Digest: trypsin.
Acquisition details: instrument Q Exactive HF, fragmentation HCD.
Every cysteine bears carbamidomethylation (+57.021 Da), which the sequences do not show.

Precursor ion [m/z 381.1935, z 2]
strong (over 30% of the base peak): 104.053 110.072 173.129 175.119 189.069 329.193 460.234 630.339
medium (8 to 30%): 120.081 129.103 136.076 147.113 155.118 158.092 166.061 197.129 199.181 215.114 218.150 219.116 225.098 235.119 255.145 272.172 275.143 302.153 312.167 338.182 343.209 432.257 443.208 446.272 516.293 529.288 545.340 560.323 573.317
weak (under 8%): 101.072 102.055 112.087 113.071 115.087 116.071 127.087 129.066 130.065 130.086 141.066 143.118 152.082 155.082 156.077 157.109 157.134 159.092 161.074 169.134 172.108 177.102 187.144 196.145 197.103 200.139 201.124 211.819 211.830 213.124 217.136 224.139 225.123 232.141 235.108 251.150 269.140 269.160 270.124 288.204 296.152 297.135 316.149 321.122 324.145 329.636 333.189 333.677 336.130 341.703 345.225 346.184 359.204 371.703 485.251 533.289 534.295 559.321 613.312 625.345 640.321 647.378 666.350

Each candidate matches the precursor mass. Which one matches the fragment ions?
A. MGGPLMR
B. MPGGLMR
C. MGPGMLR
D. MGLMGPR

Answer: D, MGLMGPR.

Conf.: near certain
Peak labels: 175.12 = y_1 | 272.17 = y_2 | 329.19 = y_3 | 460.23 = y_4 | 573.32 = y_5 | 630.34 = y_6 | 189.07 = b_2 | 302.15 = b_3 | 157.11 = y_1-H2O | 158.09 = y_1-NH3 | 255.15 = y_2-NH3 | 312.17 = y_3-NH3 | 443.21 = y_4-NH3 | 613.31 = y_6-NH3 | 161.07 = a_2 | 104.05 = immonium M | 112.09 = immonium R-NH3